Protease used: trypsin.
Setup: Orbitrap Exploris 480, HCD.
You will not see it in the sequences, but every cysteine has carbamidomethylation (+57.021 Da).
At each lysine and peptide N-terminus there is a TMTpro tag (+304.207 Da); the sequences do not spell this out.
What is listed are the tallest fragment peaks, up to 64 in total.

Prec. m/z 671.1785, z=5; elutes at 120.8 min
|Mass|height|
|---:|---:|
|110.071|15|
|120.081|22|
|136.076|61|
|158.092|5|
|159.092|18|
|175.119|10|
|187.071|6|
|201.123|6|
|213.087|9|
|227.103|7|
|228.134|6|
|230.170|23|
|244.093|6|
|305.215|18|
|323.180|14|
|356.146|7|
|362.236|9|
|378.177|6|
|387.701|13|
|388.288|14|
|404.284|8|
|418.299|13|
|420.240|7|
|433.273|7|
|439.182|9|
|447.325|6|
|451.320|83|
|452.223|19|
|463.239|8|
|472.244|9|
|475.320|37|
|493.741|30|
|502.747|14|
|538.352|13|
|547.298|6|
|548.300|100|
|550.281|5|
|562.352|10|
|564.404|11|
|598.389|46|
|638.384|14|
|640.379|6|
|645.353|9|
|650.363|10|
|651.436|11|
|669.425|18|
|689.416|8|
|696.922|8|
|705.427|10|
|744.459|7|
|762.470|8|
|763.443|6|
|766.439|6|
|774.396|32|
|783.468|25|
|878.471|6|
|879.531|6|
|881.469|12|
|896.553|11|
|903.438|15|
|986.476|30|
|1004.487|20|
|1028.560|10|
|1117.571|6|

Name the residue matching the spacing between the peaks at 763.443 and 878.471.
Gap of 115.028 observed, consistent with residue mass 115.027 for aspartate (D).

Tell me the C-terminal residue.
R (arginine).

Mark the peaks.
136.08  Y immonium
158.09  y1-NH3
175.12  y1
305.22  whole tag
362.24  b1
447.33  a2
475.32  b2
638.38  b3
650.36  y6
705.43  y13+++
763.44  y7
766.44  b4
878.47  y8
881.47  b5

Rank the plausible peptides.
GLYQDLEDKEKLEDLGAALYR 99%
Further peaks fit a co-eluting peptide: GADPEETILNAFK/3 at m/z 671.71, with b2 433.27, y1 451.32, b3 548.30, y2 598.39, b4 645.35, y3 669.43, b5 774.40, y4 783.47, y5 896.55, b6 903.44, b7 1004.49, b8 1117.57